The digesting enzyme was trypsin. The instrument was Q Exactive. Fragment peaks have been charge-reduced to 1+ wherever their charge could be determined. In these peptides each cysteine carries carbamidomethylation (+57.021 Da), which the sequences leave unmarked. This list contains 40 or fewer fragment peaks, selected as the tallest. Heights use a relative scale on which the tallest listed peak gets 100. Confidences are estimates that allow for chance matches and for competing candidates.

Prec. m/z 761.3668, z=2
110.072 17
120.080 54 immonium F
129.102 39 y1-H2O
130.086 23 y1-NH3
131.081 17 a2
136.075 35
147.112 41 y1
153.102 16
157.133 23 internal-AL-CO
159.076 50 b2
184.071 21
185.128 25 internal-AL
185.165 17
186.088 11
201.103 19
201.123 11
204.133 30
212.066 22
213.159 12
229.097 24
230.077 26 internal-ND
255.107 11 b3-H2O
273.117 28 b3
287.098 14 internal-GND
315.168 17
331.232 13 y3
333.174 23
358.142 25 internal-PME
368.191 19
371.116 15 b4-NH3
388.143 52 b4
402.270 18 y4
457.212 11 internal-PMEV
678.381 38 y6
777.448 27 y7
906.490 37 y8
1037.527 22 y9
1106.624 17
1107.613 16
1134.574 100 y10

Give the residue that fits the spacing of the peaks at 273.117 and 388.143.
The two peaks differ by 115.026; this matches aspartate (D), residue mass 115.027.

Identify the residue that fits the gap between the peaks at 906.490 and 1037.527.
Between the peaks lies a gap of 131.037, matching methionine (M), for which the residue mass is 131.040.

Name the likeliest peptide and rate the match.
{"TGNDPMEVFEAALK": "99%"}

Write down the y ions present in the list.
y1, y3, y4, y6, y7, y8, y9 and y10.